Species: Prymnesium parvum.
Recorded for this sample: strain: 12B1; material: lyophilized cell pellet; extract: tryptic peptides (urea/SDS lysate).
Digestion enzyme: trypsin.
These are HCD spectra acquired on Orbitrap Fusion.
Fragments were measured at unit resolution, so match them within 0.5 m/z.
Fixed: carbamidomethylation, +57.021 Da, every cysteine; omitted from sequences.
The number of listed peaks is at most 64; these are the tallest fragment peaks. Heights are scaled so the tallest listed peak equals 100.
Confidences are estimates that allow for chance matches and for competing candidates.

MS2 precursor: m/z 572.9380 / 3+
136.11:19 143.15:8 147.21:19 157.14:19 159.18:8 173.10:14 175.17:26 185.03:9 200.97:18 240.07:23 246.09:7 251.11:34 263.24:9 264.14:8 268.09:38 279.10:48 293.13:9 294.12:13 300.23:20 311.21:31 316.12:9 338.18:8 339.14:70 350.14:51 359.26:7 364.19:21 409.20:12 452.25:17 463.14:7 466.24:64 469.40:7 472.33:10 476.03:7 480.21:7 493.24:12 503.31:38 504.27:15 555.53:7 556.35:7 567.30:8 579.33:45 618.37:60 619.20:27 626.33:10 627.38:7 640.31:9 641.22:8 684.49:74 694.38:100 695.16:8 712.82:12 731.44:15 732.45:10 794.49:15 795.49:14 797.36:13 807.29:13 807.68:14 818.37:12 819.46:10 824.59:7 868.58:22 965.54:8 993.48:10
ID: FDYEAVSSSLDGSLAR (confidence 0.90)
Chemical formula: C74H113N19O28; Monoisotopic mass: 1715.8002 Da; Precursor mass error: -4.7 ppm; Matched intensity: 21%; Cleavages seen: 9 of 15; Source protein: NADP-dependent oxidoreductase domain-containing protein (AB1Y20_016454, A0AB34IE80); Position in protein: 102-117; Species: Prymnesium parvum; Measured neutral mass: 1715.792 Da
Annotation:
| m/z | ion |
|---|---|
| 175.17 | y1 +R |
| 246.09 | y2 +A |
| 359.26 | y3 +L |
| 503.31 | y5 +GS |
| 618.37 | y6 +D |
| 731.44 | y7 +L |
| 818.37 | y8 +S |
| 263.24 | b2 +FD |
| 626.33 | b5 +YEA |
| 157.14 | y1-18 |
| 567.30 | p-18(3+) |
| 136.11 | imm. Y |
| 504.27 | y5 iso1 |
| 619.20 | y6 iso1 |